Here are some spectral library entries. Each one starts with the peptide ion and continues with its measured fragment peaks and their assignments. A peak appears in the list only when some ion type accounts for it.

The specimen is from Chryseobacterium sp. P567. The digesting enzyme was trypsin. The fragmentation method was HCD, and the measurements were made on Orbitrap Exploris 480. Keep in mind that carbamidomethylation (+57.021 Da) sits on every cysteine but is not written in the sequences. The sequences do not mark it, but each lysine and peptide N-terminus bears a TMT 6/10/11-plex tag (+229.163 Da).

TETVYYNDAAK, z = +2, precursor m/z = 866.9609
- 230.170 1000 cleaved tag
- 303.223 89 a1
- 331.218 224 b1
- 376.276 591 y1
- 432.267 114 a2
- 447.313 312 y2
- 460.260 427 b2
- 518.350 752 y3
- 533.313 80 a3
- 561.308 586 b3
- 632.381 177 a4
- 633.378 217 y4
- 642.365 132 b4-H2O
- 660.376 604 b4
- 747.420 323 y5
- 795.444 100 a5
- 823.439 523 b5
- 857.959 228 parent-H2O^2
- 858.457 298 parent-H2O^2 isotope
- 910.482 363 y6
- 986.503 176 b6
- 1073.546 523 y7
- 1100.543 99 b7
- 1172.614 162 y8
- 1215.573 568 b8
- 1273.664 147 y9
- 1286.608 138 b9
- 1357.648 159 b10
- 1402.702 114 y10
How sure: high